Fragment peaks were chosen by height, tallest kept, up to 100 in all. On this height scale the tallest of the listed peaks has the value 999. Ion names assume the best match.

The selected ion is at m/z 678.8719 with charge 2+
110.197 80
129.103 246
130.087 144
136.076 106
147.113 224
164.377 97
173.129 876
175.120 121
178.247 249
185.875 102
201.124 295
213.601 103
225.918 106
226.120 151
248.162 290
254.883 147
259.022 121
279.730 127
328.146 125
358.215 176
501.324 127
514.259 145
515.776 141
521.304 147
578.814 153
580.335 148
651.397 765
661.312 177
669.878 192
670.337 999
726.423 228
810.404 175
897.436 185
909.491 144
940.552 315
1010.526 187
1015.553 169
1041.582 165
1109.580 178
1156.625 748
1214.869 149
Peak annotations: y1 +K (147.113); y2 +T (248.162); y6 (726.423); y8 +TL (940.552); y9 +T (1041.582); y9++ (521.304); y10 +D (1156.625); y10++ (578.814); b2 +TV (201.124); b8 (897.436); b9 +I (1010.526); b10 +V (1109.580); y1-H2O (129.103); y1-NH3 (130.087); a2 (173.129); precursor-H2O++ (669.878)
Peptide candidates:
1. TVDTTLHEIVTK: 0.99
Modifications: none
Molecular formula: C59H101N15O21
Monoisotopic mass: 1355.7296 Da
Precursor error: -0.3 ppm
Matched intensity: 48%
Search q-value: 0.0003
Source protein: Putative 1-acyl-sn-glycerol-3-phosphate acyltransferase acl-1 (acl-1, Q93841)
Protein positions: 148-159
Species: Caenorhabditis elegans
Residues the ladder does not order: T1-V2, T5-L6, H7-E8

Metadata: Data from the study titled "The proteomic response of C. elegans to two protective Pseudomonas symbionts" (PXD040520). The biological material was derived from Caenorhabditis elegans. Experimental condition: material: whole body; genotype: wild type; treatment: Escherichia coli OP50 (control); time: 12 h post L4 (young adult); medium: peptone-free medium plates. The digest was prepared with trypsin. Spectra were acquired by HCD fragmentation; the instrument was Orbitrap Fusion Lumos.